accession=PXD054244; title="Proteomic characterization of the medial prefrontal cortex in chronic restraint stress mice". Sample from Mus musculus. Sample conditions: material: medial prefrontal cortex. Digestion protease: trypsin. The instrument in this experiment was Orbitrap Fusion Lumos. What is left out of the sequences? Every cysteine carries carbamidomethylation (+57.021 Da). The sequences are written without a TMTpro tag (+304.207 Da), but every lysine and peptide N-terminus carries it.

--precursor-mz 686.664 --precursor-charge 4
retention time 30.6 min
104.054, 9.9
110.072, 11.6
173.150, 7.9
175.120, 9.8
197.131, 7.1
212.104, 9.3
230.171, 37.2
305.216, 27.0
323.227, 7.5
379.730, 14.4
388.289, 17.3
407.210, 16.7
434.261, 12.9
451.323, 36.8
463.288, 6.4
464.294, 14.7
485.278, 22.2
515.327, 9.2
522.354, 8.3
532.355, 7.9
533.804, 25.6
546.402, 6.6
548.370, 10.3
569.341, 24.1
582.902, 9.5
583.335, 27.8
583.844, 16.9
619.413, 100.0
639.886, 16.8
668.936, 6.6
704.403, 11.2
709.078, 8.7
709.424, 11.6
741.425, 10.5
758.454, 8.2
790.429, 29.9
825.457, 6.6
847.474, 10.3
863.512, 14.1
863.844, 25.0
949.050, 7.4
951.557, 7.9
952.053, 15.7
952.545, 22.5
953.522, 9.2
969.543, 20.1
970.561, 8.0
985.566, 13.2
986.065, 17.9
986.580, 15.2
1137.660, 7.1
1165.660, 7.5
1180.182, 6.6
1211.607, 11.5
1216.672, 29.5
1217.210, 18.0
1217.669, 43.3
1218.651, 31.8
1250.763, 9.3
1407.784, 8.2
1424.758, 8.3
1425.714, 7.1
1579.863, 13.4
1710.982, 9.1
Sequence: ARPEPNPVIEGDLKPAK, high, 99%
Mods: only the fixed ones | Molecular formula: C105[13C]21H210N26[15N]6O34 | Intensity explained: 42% | Bonds covered: 11 of 16 | Source protein: NADH dehydrogenase [ubiquinone] 1 alpha subcomplex subunit 8 (Ndufa8, Q9DCJ5) | Location: 146-162 | Protein's organism: Mus musculus | Observed mass: 2742.627 Da
Fragment annotation: 619.413 [y3], 451.323 [y1], 790.429 [b12^2], 583.335 [b8^2], 305.216 [whole tag], 533.804 [b7^2], 485.278 [b6^2], 969.543 [b6], 639.886 [b9^2], 379.730 [b4^2], 1579.863 [b12], 704.403 [b10^2], 741.425 [b15^3], 582.902 [y5^2], 515.327 [b2-NH3], 709.078 [b14^3], 522.354 [y2], 758.454 [b4], 1407.784 [b10], 532.355 [b2], 1165.660 [b8], 668.936 [y7^2]